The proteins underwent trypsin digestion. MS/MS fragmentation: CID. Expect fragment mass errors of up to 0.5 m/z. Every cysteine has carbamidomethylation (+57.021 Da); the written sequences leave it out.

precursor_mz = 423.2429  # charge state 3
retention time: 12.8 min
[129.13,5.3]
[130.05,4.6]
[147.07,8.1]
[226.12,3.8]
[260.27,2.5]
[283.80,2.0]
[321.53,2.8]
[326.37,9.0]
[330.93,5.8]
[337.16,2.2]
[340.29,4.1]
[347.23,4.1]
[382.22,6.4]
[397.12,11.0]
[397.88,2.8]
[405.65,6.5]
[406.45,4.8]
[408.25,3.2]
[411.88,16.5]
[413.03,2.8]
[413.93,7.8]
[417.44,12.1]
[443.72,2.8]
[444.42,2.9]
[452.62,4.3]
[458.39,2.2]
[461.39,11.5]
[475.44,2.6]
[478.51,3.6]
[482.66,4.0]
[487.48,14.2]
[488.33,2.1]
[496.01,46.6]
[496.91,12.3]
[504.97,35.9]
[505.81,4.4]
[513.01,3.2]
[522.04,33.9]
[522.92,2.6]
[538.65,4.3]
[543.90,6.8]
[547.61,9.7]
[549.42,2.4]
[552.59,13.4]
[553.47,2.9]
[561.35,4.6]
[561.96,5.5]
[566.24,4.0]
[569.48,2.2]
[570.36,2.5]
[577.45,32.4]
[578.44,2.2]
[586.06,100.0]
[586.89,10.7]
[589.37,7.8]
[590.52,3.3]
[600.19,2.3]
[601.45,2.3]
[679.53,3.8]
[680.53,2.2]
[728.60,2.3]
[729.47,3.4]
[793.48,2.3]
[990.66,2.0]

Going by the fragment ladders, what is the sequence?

The precursor at m/z 423.2429, charge 3+, has a neutral mass of 1266.707 Da.

Here is the y series, read from the C-terminus and starting from water plus a proton (19.018):
y1 147.07: +128.05 = K/Q
y2 260.27: +113.20 = L/I
y3 347.23: +86.96 = S
y5 589.37: +242.14 = a gap consistent with E + L/I, or K/Q + N
Beyond the last y ion, up to the whole peptide (MH+): 678.34 = a gap, not read here

b series | from N-terminus | start H+ (1.007):
b2 226.12: +225.11 = a gap consistent with K/Q + P
b3 382.22: +156.10 = R
b5 566.24: +184.02 = a gap consistent with A + L/I, or P + S
b6 679.53: +113.29 = L/I
b7 793.48: +113.95 = N

Between the cleavages of b 793.48 and y 347.23, by the precursor mass: 128.01 = K/Q

So far the sequence reads {225.11}R{184.02}LN(K/Q)SL(K/Q), with masses in place of the unread parts. Read L as L or I.

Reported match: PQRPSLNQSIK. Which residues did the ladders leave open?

225.11 Da is PQ, whose residues add up to 225.111.
184.02 Da is PS, whose residues add up to 184.085.
Its calculated mass is 1266.704 Da, and the precursor gives 1266.707.

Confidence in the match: 0.99
Annotation: 586.06 is y10++, 496.01 is b9-H2O++, 504.97 is b9++, 522.04 is y9++, 552.59 is b10-H2O++, 417.44 is parent-H2O+++, 461.39 is b8++, 397.12 is b7++, 147.07 is y1, 589.37 is y5, 382.22 is b3, 129.13 is y1-H2O, 561.35 is b10++, 340.29 is b6++, 347.23 is y3, 566.24 is b5, 226.12 is b2, 679.53 is b6, 590.52 is y5 isotope, 443.72 is y8++, 260.27 is y2, 793.48 is b7, 680.53 is b6 isotope, 283.80 is b5++